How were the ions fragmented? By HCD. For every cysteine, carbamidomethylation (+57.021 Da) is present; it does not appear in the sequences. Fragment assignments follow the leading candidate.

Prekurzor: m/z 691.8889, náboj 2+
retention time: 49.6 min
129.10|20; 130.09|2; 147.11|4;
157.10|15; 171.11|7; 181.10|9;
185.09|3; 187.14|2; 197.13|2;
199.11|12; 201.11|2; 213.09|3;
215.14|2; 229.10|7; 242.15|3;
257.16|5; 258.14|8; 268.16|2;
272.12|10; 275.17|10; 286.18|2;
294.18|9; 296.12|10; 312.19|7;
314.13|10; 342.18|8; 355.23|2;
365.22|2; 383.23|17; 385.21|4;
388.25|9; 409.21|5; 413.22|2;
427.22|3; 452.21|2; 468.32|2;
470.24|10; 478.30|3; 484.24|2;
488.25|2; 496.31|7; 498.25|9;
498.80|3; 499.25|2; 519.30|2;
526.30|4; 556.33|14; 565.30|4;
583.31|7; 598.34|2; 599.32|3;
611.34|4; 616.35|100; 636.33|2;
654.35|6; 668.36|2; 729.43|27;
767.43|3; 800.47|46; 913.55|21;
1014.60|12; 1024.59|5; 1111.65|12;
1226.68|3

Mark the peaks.
147.11: y1 +K | 275.17: y2 +Q | 388.25: y3 +I | 519.30: y4 +M | 616.35: y5 +P | 729.43: y6 +I | 365.22: y6²⁺ | 800.47: y7 +A | 913.55: y8 +L | 1014.60: y9 +T | 1111.65: y10 +P | 556.33: y10²⁺ | 1226.68: y11 +D | 157.10: b2 +GV | 272.12: b3 +D | 583.31: b6 +PTL | 654.35: b7 +A | 767.43: b8 +I | 130.09: y1-NH3 | 257.16: y2-H2O | 258.14: y2-NH3 | 599.32: y5-NH3 | 498.80: y9-H2O²⁺ | 452.21: b5-H2O | 565.30: b6-H2O | 636.33: b7-H2O | 129.10: a2 | 171.11: int(PT-CO) | 181.10: int(PT-H2O) | 185.09: int(DP-CO) | 187.14: int(TL-CO) | 197.13: int(TL-H2O) | 199.11: int(PT) | 201.11: int(PM-CO) | 213.09: int(DP) | 215.14: int(TL) | 229.10: int(PM) | 242.15: int(IQ) | 268.16: int(TLA-H2O) | 286.18: int(TLA) | 294.18: int(PTL-H2O) | 296.12: int(DPT-H2O) | 312.19: int(PTL) | 314.13: int(DPT) | 342.18: int(IPM) | 383.23: int(PTLA) | 413.22: int(AIPM) | 427.22: int(DPTL) | 470.24: int(PMIQ) | 496.31: int(PTLAI)

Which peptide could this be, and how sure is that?
GVDPTLAIPMIQK
Est. probability: 99%